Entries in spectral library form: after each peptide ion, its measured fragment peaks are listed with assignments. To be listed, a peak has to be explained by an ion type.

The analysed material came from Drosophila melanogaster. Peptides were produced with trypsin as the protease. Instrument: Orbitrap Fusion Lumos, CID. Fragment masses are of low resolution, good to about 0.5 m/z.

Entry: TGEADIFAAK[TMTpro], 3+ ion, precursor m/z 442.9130
226.3 (int. 2) (y1++),
261.7 (int. 39) (y2++),
297.3 (int. 20) (y3++),
367.8 (int. 8) (b7++),
370.9 (int. 9) (y4++),
403.3 (int. 81) (b8++),
429.7 (int. 3) (b9-H2O++),
451.4 (int. 100) (y1),
452.3 (int. 8) (y1 isotope),
504.3 (int. 2) (y2-H2O),
522.4 (int. 46) (y2),
523.3 (int. 5) (y2 isotope),
587.3 (int. 11) (b6),
593.4 (int. 9) (y3),
716.3 (int. 3) (b7-H2O),
734.4 (int. 29) (b7),
735.3 (int. 6) (b7 isotope),
787.4 (int. 5) (b8-H2O),
805.4 (int. 69) (b8),
806.4 (int. 16) (b8 isotope)
Assignment confidence: 99%